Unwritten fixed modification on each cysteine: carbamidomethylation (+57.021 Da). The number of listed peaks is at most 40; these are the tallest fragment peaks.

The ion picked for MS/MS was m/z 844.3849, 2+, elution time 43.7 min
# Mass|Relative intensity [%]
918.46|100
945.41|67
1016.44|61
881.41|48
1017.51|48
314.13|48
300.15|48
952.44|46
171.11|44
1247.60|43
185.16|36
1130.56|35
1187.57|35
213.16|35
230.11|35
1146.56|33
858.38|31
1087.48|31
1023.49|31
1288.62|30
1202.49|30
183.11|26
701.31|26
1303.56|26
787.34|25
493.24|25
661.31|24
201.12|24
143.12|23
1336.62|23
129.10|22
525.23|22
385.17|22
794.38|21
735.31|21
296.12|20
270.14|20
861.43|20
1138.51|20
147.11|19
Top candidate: ISSPTDAASAFM[Oxidation]SSGSR 0.99
PTMs: oxidation on M12
Calculated mass: 1686.7519 Da
Precursor error: +2.0 ppm
Matched intensity: 51%
Bond coverage: 9 of 16
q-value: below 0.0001
From protein: Band 7 domain-containing protein (PANT1444_LOCUS13006, A0A7S0HPH7)
Residues: 18-34
Protein's organism: Phaeocystis antarctica
Precursor neutral mass: 1686.755 Da
Order not fixed by the main ion series: I1-S2, S3-P4, F11-M12, S13-R17
Fragment assignments:
945.41,y9
1016.44,y10
881.41,y9-CH4SO
314.13,int PTD
952.44,y10-CH4SO
230.11,int AAS
858.38,y8
1087.48,y11
1023.49,y11-CH4SO
1202.49,y12
183.11,b2-H2O
1303.56,y13
787.34,y7
493.24,y5
201.12,b2
1336.62,y14-CH4SO
385.17,int PTDA
735.31,y15-H2O++
296.12,int PTD-H2O
270.14,b3-H2O
1138.51,y12-CH4SO

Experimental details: Source species: Phaeocystis antarctica. Digestion of the proteins employed trypsin. Instrument: Q Exactive.